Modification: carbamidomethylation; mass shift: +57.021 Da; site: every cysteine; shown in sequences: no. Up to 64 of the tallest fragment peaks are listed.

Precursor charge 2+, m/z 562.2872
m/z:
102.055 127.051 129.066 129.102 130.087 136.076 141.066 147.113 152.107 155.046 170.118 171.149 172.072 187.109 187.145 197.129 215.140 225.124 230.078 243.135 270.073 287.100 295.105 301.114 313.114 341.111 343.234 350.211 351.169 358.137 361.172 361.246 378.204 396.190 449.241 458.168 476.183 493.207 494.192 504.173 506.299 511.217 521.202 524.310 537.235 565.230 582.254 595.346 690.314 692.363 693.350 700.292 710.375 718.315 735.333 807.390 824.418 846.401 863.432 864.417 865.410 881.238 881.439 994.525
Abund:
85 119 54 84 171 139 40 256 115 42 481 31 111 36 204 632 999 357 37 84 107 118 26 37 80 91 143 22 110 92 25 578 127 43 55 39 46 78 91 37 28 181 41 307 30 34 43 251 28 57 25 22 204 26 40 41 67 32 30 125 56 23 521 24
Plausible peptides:
- ELGNDAYK(+86.04)K 0.90
PTMs: hydroxyisobutyrylation on K8; Chemical formula: C49H78N12O18; Theoretical neutral mass: 1122.5557 Da; Precursor mass error: +3.7 ppm; Bond coverage: 8 of 8; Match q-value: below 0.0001; Protein: Stress-induced-phosphoprotein 1 (Stip1, Q60864); Location: 230-238; Precursor neutral mass: 1122.560 Da
What each peak is: y1 +K (147.113); y2 +K(+86.04) (361.246); y3 +Y (524.310); y4 +A (595.346); y5 +D (710.375); y6 +N (824.418); y7 +G (881.439); y8 +L (994.525); b2 +EL (243.135); y1-H2O (129.102); y1-NH3 (130.087); y2-H2O (343.234); y3-H2O (506.299); y5-H2O (692.363); y5-NH3 (693.350); y6-NH3 (807.390); y7-H2O (863.432); y7-NH3 (864.417); b2-H2O (225.124); b4-H2O (396.190); b5-H2O (511.217); b6-H2O (582.254); a1 (102.055); a2 (215.140); int. GN (172.072); int. ND (230.078); int. GND (287.100); int. NDA (301.114); int. YK(+86.04)-CO (350.211); int. GNDA (358.137); int. YK(+86.04) (378.204); int. AYK(+86.04) (449.241); imm Y (136.076)

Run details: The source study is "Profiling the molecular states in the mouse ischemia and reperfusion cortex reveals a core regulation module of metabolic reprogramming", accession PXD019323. The sample comes from Mus musculus. Digestion was done with trypsin. The mass spectrometer used was Q Exactive Plus, with HCD as the fragmentation method.